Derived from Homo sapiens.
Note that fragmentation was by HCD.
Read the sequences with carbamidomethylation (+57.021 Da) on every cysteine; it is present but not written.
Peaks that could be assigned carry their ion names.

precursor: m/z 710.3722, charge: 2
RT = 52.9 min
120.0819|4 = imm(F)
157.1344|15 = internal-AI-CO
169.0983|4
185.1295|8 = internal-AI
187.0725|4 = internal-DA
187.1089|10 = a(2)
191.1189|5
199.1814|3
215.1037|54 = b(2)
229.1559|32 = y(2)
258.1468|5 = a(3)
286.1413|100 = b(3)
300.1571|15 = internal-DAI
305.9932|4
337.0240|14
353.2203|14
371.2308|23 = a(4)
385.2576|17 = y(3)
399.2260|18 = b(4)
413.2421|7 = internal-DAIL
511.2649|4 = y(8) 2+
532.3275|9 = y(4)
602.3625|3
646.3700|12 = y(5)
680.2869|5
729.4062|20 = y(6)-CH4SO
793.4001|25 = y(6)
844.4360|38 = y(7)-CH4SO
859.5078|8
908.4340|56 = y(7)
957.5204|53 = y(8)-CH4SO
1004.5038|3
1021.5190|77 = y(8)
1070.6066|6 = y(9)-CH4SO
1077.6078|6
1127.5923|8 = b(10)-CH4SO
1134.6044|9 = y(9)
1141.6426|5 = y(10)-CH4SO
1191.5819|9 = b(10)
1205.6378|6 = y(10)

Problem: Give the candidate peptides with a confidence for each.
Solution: VDAILDM(+15.99)NFRPL (prob. 99%)

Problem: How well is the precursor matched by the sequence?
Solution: Compared with the calculated m/z (710.3687), the error amounts to +5.0 ppm.